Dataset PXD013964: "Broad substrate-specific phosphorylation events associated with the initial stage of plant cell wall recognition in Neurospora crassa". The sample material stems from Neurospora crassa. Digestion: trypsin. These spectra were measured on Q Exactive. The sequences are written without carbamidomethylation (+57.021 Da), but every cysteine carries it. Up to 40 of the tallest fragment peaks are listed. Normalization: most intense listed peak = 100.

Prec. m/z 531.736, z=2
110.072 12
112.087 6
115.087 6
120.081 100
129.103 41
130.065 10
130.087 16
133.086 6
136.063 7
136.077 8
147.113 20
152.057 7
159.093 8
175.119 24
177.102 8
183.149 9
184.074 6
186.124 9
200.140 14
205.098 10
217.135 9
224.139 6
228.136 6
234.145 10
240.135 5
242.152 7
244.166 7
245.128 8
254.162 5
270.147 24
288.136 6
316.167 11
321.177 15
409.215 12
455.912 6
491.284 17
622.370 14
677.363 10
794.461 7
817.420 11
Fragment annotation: y1 +K 147.113 | y2 +S 234.145 | y3 +S 321.177 | y5 +GL 491.284 | y6 +W 677.363 | b2 +FG 205.098 | y1-H2O 129.103 | y1-NH3 130.087 | y8-H3PO4 817.420 | y8-H3PO4^2 409.215 | b3-H3PO4 288.136 | a2 177.102 | immonium F 120.081 | immonium W 159.093
Match: FGT[Phospho]WGLSSK (high, 99%)
PTMs: phosphorylation on T3 | Molecular formula: C46H68N11O16P | Theoretical neutral mass: 1061.4583 Da | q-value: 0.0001 | Source protein: Uncharacterized protein (NCU04053, Q7RZG3) | Position in protein: 798-806 | Order not fixed by the main ion series: F1-G2, G5-L6